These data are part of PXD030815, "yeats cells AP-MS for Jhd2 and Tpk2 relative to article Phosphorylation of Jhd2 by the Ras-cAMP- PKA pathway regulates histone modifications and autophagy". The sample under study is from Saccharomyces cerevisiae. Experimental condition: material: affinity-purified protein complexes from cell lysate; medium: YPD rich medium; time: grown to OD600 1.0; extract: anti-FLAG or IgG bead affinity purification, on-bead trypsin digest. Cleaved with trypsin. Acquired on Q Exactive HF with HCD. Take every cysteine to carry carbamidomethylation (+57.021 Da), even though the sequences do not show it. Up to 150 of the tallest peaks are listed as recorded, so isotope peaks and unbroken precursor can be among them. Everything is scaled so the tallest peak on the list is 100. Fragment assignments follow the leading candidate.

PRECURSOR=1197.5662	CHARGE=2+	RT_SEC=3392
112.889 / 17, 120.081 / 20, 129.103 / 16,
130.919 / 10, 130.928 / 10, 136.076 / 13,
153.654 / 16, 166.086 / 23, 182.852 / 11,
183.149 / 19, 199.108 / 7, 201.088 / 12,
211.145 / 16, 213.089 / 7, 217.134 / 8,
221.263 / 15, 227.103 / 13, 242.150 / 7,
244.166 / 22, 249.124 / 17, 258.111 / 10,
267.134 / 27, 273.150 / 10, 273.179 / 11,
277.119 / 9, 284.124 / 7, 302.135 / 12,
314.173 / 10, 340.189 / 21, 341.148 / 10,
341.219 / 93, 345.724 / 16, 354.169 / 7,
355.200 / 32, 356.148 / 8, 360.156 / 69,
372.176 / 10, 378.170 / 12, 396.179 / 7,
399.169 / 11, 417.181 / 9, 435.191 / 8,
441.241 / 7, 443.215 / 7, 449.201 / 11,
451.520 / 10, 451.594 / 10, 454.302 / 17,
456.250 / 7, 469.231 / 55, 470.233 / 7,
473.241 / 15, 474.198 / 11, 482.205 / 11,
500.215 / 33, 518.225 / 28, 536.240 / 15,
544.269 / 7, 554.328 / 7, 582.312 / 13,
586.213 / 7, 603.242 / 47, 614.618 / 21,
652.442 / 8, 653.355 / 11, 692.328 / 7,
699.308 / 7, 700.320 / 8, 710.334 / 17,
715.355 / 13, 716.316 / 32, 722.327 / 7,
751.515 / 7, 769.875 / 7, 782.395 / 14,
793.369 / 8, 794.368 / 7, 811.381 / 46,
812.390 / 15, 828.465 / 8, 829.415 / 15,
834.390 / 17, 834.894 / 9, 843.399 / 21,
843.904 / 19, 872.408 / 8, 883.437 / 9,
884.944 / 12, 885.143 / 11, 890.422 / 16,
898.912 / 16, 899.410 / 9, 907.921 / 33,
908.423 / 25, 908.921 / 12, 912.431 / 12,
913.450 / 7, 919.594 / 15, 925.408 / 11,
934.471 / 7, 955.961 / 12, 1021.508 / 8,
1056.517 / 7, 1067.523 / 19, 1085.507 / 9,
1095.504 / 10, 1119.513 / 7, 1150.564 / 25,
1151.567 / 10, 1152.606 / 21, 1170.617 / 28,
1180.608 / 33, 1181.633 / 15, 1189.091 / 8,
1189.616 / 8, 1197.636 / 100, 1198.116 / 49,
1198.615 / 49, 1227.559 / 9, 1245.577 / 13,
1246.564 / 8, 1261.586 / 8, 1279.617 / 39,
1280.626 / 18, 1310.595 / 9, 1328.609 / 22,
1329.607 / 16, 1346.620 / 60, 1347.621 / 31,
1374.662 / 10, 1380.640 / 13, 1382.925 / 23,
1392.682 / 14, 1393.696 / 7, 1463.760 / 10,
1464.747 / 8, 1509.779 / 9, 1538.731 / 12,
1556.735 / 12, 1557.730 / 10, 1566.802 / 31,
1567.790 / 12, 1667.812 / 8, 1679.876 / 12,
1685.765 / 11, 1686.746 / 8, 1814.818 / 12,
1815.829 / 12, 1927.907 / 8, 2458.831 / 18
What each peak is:
120.081 immonium F
166.086 y1
249.124 a2
267.134 y2
277.119 b2
284.124 AET-H2O internal
302.135 AET internal
314.173 ELA internal
340.189 PLE internal
354.169 LEE-H2O internal
355.200 PEK internal
356.148 PEE internal
372.176 LEE internal
378.170 y3-H2O
396.179 y3
417.181 b4-H2O
435.191 b4
443.215 EELA internal
449.201 y4-H2O
469.231 PLEE internal
470.233 PLEE internal 13C
518.225 b5-H2O
536.240 b5
582.312 PLEEL internal
653.355 PLEELA internal
710.334 PEKPEE internal
722.327 b13 2+
769.875 b14-H2O 2+
834.390 b15-H2O 2+
834.894 b15-H2O 2+ 13C
843.399 b15 2+
843.904 b15 2+ 13C
872.408 b8-H2O
890.422 b8
898.912 b16-H2O 2+
899.410 b16-H2O 2+ 13C
907.921 b16 2+
908.423 b16 2+ 13C
908.921 b16 2+ 13C2
955.961 b17-NH3 2+
1227.559 b11-H2O
1245.577 b11
1328.609 b12-H2O
1329.607 b12-H2O 13C
1346.620 b12
1347.621 b12 13C
1538.731 b14-H2O
1556.735 b14
1557.730 b14 13C
1667.812 b15-H2O
1685.765 b15
1814.818 b16
1815.829 b16 13C
1927.907 b17
Best match: EFGTTPEKPEETPLEELAETF
ID confidence: 99%
Modifications: none | Formula: C107H160N22O40 | Calculated monoisotopic mass: 2393.1162 Da | Precursor error: +0.7 ppm | Explained intensity: 35% | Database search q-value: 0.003 | Protein's organism: Saccharomyces cerevisiae | Neutral mass: 2393.118 Da | Cleavage: one end was not made by the enzyme